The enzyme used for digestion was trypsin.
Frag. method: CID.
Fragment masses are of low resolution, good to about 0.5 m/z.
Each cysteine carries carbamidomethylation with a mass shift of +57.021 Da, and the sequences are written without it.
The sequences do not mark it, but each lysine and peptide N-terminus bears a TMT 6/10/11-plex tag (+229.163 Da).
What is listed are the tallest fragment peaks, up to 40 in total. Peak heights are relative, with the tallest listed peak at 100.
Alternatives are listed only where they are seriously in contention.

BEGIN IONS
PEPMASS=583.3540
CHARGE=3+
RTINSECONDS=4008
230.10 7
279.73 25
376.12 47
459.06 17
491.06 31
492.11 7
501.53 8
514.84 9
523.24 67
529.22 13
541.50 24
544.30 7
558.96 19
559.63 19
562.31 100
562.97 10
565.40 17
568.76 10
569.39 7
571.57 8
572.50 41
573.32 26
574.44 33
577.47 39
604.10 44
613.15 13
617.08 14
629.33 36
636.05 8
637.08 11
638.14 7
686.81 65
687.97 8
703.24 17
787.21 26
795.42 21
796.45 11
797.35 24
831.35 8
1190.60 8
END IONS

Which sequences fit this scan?
GRDFVIQVLDK - secure, 99%

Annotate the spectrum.
  376.12 y1 +K
  491.06 y2 +D
  604.10 y3 +L
  703.24 y4 +V
  831.35 y5 +Q
  1190.60 y8 +FVI
  279.73 b3++ +GRD
  459.06 b6++ +FVI
  523.24 b7++ +Q
  572.50 b8++ +V
  629.33 b9++ +L
  686.81 b10++ +D
  787.21 b5-NH3
  577.47 prec-H2O+++
  492.11 y2 13C

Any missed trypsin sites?
The chain stayed uncut after R2, which makes 1.